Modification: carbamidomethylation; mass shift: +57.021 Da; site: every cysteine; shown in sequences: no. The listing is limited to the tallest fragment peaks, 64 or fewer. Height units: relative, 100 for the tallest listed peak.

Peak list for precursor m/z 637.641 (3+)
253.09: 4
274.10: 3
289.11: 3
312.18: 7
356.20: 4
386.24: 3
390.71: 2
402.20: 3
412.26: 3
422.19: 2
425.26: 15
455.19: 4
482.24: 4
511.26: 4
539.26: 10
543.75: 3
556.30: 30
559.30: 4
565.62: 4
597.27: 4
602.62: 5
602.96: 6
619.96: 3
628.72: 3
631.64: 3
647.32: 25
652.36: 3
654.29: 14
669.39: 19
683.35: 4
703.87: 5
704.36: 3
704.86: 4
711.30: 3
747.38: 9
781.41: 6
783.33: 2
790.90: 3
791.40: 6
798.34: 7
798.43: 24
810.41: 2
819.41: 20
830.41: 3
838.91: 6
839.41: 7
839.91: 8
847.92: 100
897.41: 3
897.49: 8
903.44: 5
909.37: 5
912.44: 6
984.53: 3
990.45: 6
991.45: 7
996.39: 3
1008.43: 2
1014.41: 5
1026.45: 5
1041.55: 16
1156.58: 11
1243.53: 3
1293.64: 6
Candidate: SEGGSSIHDGSVELMLHR [99%]
Mods: none
Elemental formula: C78H127N25O29S
Theoretical neutral mass: 1909.8952 Da
Residues the ladder does not order: H17-R18
Fragment annotation:
- internal HD, 253.09
- b3, 274.10
- internal GGSS, 289.11
- y2, 312.18
- y6-H2O²⁺, 390.71
- y3, 425.26
- b10-H2O²⁺, 455.19
- y4, 556.30
- y16³⁺, 565.62
- precursor-H2O³⁺, 631.64
- y11²⁺, 647.32
- y5-NH3, 652.36
- y5, 669.39
- y12²⁺, 703.87
- y13²⁺, 747.38
- y6-NH3, 781.41
- y14²⁺, 790.90
- y14²⁺+i, 791.40
- y6, 798.43
- y15-H2O²⁺, 810.41
- y15²⁺, 819.41
- y16-H2O²⁺, 838.91
- y16-NH3²⁺, 839.41
- y16-NH3²⁺+i, 839.91
- y16²⁺, 847.92
- y7, 897.49
- y17-H2O²⁺, 903.44
- b10-H2O, 909.37
- y17²⁺, 912.44
- y8, 984.53
- b11-H2O, 996.39
- b11, 1014.41
- y9, 1041.55
- y10, 1156.58
- y11, 1293.64

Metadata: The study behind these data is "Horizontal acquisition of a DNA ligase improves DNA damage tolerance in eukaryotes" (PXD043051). The sample was prepared from Adineta vaga. Sample conditions: material: whole animal soluble protein extract. Enzymatic digestion was performed using trypsin. Instrument | timsTOF Pro.